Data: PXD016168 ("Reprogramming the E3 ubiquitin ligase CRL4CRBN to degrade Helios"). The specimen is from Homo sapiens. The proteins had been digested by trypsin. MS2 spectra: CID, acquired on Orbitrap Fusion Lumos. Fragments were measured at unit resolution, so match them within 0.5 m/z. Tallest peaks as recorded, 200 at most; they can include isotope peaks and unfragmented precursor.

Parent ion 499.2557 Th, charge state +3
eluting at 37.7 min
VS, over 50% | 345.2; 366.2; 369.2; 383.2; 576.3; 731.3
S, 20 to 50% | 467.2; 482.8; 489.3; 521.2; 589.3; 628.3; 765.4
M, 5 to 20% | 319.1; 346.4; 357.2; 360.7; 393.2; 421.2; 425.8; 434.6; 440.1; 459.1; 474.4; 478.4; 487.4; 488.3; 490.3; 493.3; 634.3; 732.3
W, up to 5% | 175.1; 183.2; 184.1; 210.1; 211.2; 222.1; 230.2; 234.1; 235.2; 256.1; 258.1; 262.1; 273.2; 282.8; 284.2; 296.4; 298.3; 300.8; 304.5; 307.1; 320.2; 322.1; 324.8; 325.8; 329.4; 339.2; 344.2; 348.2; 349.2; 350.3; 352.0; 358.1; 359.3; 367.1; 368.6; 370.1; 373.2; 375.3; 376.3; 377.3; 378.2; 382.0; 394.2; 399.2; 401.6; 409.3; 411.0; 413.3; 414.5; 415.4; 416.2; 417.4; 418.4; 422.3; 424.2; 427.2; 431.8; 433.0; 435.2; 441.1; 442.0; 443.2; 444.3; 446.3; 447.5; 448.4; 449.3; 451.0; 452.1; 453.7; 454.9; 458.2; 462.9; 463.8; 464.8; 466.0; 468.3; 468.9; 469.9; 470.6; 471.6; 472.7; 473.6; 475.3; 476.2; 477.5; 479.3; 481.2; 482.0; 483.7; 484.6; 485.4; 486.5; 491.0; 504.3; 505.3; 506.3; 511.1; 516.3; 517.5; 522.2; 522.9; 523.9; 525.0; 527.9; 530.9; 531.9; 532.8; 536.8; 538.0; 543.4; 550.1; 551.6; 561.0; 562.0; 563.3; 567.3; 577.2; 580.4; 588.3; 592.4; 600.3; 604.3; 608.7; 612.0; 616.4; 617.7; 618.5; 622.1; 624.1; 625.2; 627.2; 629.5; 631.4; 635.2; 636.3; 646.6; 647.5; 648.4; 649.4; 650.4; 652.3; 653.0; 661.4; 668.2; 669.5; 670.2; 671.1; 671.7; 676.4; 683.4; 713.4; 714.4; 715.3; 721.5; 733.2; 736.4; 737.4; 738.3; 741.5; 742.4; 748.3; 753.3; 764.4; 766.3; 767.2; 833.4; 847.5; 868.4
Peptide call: [TMT6plex]-DPWHPLSDGSR - very high
Calculated monoisotopic mass: 1494.7418 Da | Bond coverage: 7 of 10 | Protein: Chronophin (PDXP, Q96GD0) | Position in protein: 179-189 | Species: Homo sapiens | Precursor neutral mass: 1494.745 Da | Stretches of unproven order: P2-W3, S7-D8, G9-S10
Annotated peaks: 319.1 (y3), 345.2 (b1), 366.2 (y7²⁺), 383.2 (b4²⁺), 424.2 (b2-H2O), 431.8 (b5²⁺), 434.6 (y8²⁺), 488.3 (b6²⁺), 493.3 (prec-H2O³⁺), 521.2 (y5), 522.2 (y5 13C), 576.3 (y10²⁺), 589.3 (b8²⁺), 600.3 (a3), 628.3 (b3), 634.3 (y6), 635.2 (y6 13C), 661.4 (b10²⁺), 731.3 (y7), 732.3 (y7 13C), 765.4 (b4), 766.3 (b4 13C), 868.4 (y8)